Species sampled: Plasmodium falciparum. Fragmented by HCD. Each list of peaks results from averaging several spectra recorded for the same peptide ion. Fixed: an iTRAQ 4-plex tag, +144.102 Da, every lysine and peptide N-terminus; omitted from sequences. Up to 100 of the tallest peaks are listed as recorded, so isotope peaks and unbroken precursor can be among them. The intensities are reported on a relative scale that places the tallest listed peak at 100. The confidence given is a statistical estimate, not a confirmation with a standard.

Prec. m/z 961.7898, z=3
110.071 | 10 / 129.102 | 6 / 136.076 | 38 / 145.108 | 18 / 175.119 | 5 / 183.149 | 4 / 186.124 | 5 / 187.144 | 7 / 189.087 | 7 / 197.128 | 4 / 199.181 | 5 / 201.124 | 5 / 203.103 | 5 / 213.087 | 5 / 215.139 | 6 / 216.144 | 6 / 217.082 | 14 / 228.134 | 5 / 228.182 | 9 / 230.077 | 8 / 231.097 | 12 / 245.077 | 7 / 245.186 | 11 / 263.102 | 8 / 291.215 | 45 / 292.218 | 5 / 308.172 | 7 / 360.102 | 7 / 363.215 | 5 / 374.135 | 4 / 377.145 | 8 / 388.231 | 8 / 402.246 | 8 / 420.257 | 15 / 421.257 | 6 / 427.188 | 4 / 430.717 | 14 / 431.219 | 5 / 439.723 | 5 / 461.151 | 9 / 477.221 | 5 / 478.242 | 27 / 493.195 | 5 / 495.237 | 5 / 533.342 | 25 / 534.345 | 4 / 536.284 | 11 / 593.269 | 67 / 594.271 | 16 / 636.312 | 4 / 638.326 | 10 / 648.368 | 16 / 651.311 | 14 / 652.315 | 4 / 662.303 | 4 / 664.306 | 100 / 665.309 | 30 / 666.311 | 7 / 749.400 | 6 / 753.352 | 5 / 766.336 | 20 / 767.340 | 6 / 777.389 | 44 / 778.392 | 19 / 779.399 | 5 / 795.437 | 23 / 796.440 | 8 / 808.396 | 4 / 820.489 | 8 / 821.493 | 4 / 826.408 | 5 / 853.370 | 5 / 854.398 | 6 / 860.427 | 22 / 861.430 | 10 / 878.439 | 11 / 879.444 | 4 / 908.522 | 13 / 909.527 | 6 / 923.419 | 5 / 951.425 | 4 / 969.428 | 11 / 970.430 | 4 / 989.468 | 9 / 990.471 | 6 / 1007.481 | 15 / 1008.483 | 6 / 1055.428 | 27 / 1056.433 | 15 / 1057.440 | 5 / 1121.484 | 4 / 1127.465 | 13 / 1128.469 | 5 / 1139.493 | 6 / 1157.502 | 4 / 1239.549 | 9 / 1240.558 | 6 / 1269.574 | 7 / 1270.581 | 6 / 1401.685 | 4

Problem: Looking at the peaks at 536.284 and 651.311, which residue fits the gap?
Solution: Here the gap is 115.027, a match for aspartate (D) with its residue mass of 115.027.

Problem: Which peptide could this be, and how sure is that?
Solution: YLDDDSSDALYTDEDLLFDLEK
Estimated probability: 0.99

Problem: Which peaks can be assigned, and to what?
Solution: 291.215 [y1] | 136.076 [Y immonium] | 1055.428 [b8] | 533.342 [y3] | 795.437 [y5] | 766.336 [b5] | 145.108 [cleaved tag] | 648.368 [y4] | 420.257 [y2] | 1007.481 [y16-NH3²⁺] | 1056.433 [b8 iso1] | 651.311 [b4] | 908.522 [y6] | 536.284 [b3] | 1239.549 [b10] | 461.151 [internal TDED] | 796.440 [y5 iso1] | 402.246 [y2-H2O] | 308.172 [b1] | 360.102 [internal DED] | 421.257 [y2 iso1] | 767.340 [b5 iso1] | 1240.558 [b10 iso1] | 909.527 [y6 iso1] | 1057.440 [b8 iso2] | 292.218 [y1 iso1] | 853.370 [b6] | 534.345 [y3 iso1] | 652.315 [b4 iso1]

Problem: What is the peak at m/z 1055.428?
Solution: Ion: b8. m/z: 1055.428. Corresponds to the first 8 residues (YLDDDSSD), charge 1+.